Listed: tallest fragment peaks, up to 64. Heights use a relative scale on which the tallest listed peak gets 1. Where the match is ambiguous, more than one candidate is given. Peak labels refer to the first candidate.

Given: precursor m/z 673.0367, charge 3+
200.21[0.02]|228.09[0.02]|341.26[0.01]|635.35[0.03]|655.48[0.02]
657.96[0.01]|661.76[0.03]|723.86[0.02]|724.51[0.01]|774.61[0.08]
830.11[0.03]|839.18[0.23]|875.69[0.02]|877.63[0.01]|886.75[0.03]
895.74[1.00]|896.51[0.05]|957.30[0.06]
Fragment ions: 774.61 [y(13)++] | 839.18 [y(14)++] | 895.74 [y(15)++] | 228.09 [b(2)] | 341.26 [b(3)] | 830.11 [y(14)-H2O++] | 886.75 [y(15)-H2O++]
Possible sequences:
* NIIETIEETLIIQQHGR[+10.0083] (confidence 90%)
Modified residues: a heavy SILAC label on R17 | Elemental formula: C81[13C]6H147N21[15N]4O29 | Mass error: +0.2 ppm | Explained intensity: 84% | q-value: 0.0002 | Order not shown by the fragments: N1-I2, T5-R17

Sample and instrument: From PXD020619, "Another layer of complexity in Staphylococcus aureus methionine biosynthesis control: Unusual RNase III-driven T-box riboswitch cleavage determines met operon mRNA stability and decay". Source species: Staphylococcus aureus subsp. aureus str. Newman. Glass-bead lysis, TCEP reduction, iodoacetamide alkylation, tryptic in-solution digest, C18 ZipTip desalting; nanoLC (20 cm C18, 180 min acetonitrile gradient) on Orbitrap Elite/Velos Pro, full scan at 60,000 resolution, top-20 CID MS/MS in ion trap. Conditions of this sample: strain: Newman; material: cells; medium: chemically defined medium without methionine; treatment: methionine addition after methionine deprivation; dose: 10 mM methionine. Proteins were digested with trypsin. Fragment m/z values are accurate only to about 0.5.